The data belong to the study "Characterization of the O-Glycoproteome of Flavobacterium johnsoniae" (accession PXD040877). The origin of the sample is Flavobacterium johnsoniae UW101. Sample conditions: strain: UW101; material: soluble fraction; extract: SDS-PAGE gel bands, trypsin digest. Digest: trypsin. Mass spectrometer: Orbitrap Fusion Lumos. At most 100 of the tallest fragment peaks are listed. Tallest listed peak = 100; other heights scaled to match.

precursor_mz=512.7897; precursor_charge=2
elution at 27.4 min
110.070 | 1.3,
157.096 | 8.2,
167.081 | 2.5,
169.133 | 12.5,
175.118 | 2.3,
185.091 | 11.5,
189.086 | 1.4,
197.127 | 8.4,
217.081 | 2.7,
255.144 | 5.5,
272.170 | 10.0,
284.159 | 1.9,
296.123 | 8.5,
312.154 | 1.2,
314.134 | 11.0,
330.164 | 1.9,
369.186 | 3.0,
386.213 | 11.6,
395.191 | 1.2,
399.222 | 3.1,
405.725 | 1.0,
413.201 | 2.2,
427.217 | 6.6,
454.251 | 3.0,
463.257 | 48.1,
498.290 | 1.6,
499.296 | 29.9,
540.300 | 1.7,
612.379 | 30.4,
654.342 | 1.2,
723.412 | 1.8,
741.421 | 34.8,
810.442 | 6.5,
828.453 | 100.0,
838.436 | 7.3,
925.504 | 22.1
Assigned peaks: int. PS-CO (157.10), int. PS-H2O (167.08), a2 (169.13), y1 (175.12), int. PS (185.09), int. SE-CO (189.09), b2 (197.13), int. SE (217.08), y2-NH3 (255.14), y2 (272.17), b3 (284.16), int. PSE-H2O (296.12), int. SEI-H2O (312.15), int. PSE (314.13), int. SEI (330.16), y3-NH3 (369.19), y3 (386.21), b4-H2O (395.19), y7-H2O(2+) (405.73), b4 (413.20), int. PSEI (427.22), y8-H2O(2+) (454.25), y8(2+) (463.26), y4 (499.30), int. PSEIL (540.30), y5 (612.38), int. PSEILN (654.34), y6-H2O (723.41), y6 (741.42), y7-H2O (810.44), y7 (828.45), y8 (925.50)
Peptide call: VPSEILNPR
Estimated confidence: 99%
Next best: none in contention
Mods: none | Chemical formula: C45H77N13O14 | Monoisotopic mass: 1023.5713 Da | Matched intensity: 97% | Bond coverage: 8 of 8 | Organism: Flavobacterium johnsoniae | Neutral mass: 1023.565 Da | Stretches of unproven order: none